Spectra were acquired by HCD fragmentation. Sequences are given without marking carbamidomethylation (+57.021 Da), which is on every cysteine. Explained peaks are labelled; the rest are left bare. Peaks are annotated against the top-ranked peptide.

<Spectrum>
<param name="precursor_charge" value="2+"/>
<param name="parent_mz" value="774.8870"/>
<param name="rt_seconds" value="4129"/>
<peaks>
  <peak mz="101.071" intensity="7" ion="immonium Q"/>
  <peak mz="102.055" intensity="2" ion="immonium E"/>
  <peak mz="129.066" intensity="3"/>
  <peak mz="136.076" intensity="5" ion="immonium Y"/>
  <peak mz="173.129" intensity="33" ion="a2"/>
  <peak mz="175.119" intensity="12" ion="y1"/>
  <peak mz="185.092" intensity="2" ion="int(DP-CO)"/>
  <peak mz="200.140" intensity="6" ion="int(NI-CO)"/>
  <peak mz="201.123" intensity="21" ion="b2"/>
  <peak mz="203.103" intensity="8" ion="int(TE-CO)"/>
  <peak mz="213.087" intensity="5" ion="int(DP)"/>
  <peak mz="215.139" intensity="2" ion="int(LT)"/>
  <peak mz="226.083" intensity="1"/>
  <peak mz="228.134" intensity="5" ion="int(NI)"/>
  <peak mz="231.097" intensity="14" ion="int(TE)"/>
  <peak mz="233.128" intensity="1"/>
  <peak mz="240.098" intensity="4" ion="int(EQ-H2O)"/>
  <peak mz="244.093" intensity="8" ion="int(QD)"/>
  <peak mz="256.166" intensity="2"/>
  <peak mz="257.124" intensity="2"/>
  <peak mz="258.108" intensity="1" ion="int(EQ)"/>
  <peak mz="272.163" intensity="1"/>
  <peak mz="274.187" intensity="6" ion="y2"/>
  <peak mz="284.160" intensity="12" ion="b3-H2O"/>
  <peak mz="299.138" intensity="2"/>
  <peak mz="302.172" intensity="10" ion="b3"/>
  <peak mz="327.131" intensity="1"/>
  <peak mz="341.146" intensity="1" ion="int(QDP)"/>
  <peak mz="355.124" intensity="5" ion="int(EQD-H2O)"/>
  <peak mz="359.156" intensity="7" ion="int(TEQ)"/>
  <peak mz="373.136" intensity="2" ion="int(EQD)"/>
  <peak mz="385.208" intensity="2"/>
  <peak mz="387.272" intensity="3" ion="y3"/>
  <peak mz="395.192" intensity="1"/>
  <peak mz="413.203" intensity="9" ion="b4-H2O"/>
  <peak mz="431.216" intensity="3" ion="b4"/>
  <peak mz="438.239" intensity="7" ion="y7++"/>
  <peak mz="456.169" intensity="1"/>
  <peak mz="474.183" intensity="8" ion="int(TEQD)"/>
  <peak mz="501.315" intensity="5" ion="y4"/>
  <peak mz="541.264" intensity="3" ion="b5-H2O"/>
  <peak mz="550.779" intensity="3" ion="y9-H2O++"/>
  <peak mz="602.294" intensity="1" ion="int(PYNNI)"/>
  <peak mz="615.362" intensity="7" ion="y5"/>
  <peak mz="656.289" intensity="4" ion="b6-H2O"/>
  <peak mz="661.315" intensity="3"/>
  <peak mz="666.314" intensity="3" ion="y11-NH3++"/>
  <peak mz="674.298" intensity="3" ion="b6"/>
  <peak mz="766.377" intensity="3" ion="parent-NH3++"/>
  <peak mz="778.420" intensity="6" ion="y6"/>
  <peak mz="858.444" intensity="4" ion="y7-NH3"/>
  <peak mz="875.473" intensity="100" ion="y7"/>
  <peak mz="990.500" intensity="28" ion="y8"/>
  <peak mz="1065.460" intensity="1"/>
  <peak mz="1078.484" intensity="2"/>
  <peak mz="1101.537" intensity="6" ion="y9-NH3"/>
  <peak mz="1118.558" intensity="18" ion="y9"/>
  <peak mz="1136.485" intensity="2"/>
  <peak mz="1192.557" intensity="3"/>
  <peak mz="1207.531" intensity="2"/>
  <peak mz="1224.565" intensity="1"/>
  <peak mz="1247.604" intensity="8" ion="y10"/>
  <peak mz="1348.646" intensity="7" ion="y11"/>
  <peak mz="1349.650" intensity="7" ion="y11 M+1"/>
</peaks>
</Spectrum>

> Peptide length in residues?
Its length is 13 residues.

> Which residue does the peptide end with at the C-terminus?
Arginine [R].

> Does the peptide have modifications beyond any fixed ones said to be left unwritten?
No modification to report.

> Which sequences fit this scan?
SLTEQDPYNNIVR
Posterior probability: 0.99
Runners-up: nothing close

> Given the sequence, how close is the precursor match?
The calculated m/z comes out at 774.8863, for an error of +0.9 ppm.

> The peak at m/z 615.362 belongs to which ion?
Peak m/z 615.362 -> y5: the last 5 residues (NNIVR), charge 1+.

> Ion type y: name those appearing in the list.
y1, y2, y3, y4, y5, y6, y7, y8, y9, y10 and y11.

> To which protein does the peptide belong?
Methylmalonyl-CoA mutase, mitochondrial (MMUT, P22033), residues 357 to 369.